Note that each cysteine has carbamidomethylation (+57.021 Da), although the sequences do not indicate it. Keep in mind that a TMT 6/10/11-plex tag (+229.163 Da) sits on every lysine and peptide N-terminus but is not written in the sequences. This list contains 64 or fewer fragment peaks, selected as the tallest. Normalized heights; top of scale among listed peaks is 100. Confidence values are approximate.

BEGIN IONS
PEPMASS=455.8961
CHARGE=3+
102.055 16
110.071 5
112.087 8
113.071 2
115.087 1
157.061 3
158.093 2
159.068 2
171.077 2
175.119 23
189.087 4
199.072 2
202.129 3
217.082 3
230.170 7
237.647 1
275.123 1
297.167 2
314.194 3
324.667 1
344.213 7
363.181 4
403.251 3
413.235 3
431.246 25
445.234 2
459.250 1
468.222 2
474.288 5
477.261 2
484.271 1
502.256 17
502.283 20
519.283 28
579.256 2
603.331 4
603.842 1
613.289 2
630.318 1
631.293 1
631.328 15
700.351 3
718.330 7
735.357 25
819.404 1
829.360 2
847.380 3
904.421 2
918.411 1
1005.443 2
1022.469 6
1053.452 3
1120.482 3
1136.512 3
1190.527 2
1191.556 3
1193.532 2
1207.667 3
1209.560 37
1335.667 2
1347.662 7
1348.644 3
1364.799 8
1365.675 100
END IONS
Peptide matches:
1. NSAESEGMRR | 0.99
Mods: only the fixed ones; Precursor error: -0.4 ppm; Bonds covered: 8 of 9; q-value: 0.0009; Species: Homo sapiens; Observed mass: 1364.666 Da; Stretches of unproven order: M8-R9
Interpreted peaks: 102.055 is imm. E, 112.087 is imm. R-NH3, 158.093 is y1-NH3+, 175.119 is y1+, 189.087 is ES-CO internal, 199.072 is ES-H2O internal, 217.082 is ES internal, 230.170 is intact tag, 314.194 is y2-NH3+, 324.667 is y5++, 344.213 is b1+, 403.251 is a2+, 413.235 is b2-H2O+, 431.246 is b2+, 445.234 is y3-NH3+, 468.222 is y8++, 474.288 is a3+, 484.271 is b3-H2O+, 502.256 is y4-NH3+, 502.283 is b3+, 519.283 is y4+, 603.331 is a4+, 630.318 is y5-H2O+, 631.293 is y5-NH3+, 631.328 is b4+, 700.351 is b5-H2O+, 718.330 is y6-NH3+, 735.357 is y6+, 847.380 is y7-NH3+, 904.421 is b7+, 918.411 is y8-NH3+, 1005.443 is y9-NH3+, 1022.469 is y9+, 1191.556 is b9+, 1365.675 is precursor+

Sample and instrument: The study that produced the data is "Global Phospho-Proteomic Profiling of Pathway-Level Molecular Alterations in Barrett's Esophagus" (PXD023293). Sample species: Homo sapiens. Sample details: material: esophageal biopsy; multiplexed: Barrett's esophagus, paired adjacent normal and non-Barrett's control biopsies. The enzyme used for digestion was trypsin. Spectra from Q Exactive HF-X. Peaks come from MaxQuant's processed lists, in which most multiply charged fragments are given as 1+.